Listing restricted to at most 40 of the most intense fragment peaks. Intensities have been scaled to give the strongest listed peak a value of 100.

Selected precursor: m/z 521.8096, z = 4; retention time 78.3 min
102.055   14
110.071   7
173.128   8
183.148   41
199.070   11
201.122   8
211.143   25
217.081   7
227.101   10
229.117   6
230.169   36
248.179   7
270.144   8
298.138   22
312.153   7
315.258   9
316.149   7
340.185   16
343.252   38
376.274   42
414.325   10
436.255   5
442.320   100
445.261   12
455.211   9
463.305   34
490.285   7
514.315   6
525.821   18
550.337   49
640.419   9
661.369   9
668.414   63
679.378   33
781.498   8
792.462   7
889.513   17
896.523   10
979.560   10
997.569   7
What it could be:
- [+229.1629]-LVPELDTVVPLESSK[+229.1629] | 0.99
Mass error: -4.3 ppm | Share of listed intensity explained: 92% | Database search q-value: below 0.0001 | Stretches of unproven order: P3-E4
Labelled peaks:
102.055	imm(E)
173.128	TV-28 internal
183.148	PL-28 internal
199.070	DT-18 internal
201.122	TV internal
211.143	PL internal
217.081	DT internal
227.101	PE internal
229.117	LD internal
230.169	cleaved tag
298.138	DTV-18 internal
315.258	a1
316.149	DTV internal
340.185	PEL internal
343.252	b1
376.274	y1
414.325	a2
436.255	y6-18^2
442.320	b2
445.261	y6^2
455.211	PELD internal
463.305	y2
550.337	y3
640.419	a4
661.369	y4-18
668.414	b4
679.378	y4
781.498	b5
792.462	y5
889.513	y6
896.523	b6
979.560	b7-18
997.569	b7

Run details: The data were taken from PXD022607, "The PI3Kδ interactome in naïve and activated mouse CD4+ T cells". Source organism: Mus musculus. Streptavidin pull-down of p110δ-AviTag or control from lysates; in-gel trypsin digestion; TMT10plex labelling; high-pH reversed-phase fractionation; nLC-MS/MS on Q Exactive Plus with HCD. Sample details: material: CD4+ T cell blasts; extract: streptavidin affinity purification; mixed: p110δ-AviTag vs control pull-down, unstimulated vs TCR-stimulated. Cleaved with trypsin. The mass spectrometer used was Q Exactive Plus, with HCD as the fragmentation method.